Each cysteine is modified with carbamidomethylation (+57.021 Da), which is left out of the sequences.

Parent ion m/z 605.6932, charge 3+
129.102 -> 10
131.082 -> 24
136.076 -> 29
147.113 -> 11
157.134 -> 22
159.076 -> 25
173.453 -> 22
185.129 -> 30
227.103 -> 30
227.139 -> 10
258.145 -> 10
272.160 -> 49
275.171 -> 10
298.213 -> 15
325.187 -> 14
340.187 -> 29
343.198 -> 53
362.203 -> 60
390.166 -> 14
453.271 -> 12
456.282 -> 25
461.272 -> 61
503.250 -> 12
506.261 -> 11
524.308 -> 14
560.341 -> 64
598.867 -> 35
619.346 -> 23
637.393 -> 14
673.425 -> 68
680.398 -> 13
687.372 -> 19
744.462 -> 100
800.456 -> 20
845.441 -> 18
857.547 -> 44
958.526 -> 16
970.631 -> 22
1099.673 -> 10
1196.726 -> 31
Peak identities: 129.102 y1-H2O, 131.082 a2, 136.076 Imm-Y, 147.113 y1, 157.134 AI-CO internal, 159.076 b2, 185.129 AI internal, 227.103 PE internal, 258.145 y2-NH3, 272.160 b3, 275.171 y2, 298.213 IAI internal, 325.187 b4-H2O, 340.187 PEL internal, 343.198 b4, 362.203 y3, 390.166 YPE internal, 453.271 PELL internal, 456.282 b5, 461.272 y4, 503.250 IYPE internal, 524.308 PELLA internal, 560.341 y5, 598.867 y11++, 619.346 b6, 637.393 PELLAL internal, 673.425 y6, 680.398 y12++, 744.462 y7, 845.441 b8, 857.547 y8, 958.526 b9, 970.631 y9, 1099.673 y10, 1196.726 y11
Top hit: SAIAIYPELLALVVSQK
Probability correct: 99%
Elemental formula: C85H143N19O24
Mass error: +1.3 ppm
Matched intensity: 93%
Cleavages seen: 15 of 16
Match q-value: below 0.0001
Neutral mass: 1814.058 Da
Order taken from the database: S1-A2

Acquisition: The study's record names Sulfurospirillum multivorans and Sulfurospirillum cavolei NBRC 109482. Experimental condition: material: cells; extract: crude extract, short SDS gel cleanup. Peptides were produced with trypsin as the protease. Note that the data were acquired on Orbitrap Fusion with HCD fragmentation.